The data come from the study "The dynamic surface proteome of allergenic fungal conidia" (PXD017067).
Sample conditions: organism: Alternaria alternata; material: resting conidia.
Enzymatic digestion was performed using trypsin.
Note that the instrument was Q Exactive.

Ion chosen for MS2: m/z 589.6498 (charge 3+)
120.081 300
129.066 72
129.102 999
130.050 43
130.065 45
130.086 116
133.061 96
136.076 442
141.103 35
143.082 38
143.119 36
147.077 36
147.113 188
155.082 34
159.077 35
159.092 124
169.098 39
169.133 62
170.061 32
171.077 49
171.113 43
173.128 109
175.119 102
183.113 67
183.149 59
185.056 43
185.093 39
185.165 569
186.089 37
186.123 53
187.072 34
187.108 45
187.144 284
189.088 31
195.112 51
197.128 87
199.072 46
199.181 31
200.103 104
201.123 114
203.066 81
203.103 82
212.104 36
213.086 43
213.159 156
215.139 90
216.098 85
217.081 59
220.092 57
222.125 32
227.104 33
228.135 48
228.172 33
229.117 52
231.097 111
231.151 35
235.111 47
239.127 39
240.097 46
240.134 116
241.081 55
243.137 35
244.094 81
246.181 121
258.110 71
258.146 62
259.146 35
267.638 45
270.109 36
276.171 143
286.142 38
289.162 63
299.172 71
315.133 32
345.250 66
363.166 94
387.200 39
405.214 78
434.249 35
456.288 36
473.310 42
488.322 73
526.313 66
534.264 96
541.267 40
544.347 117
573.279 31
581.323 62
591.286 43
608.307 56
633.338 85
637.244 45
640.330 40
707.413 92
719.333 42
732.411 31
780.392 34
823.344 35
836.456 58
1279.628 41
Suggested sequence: LVFKEEGQEYAQVVK - 99%
Chemical formula: C81H127N19O25
Calculated monoisotopic mass: 1765.9251 Da
Explained intensity: 46%
Neutral mass: 1765.928 Da
Peptide ends: one end was not made by the enzyme
Interpreted peaks: 129.102: y1-18, 185.165: a2, 136.076: Y immonium, 120.081: F immonium, 147.113: y1, 213.159: b2, 246.181: y2, 544.347: y5, 130.086: y1-17, 173.128: y3^2+, 363.166: YAQ internal, 707.413: y6, 405.214: FKE internal, 488.322: b4, 299.172: AQV internal, 345.250: y3, 836.456: y7, 473.310: y4, 1279.628: y11, 387.200: FKE-18 internal, 456.288: y4-17, 228.172: y2-18, 315.133: EGQ internal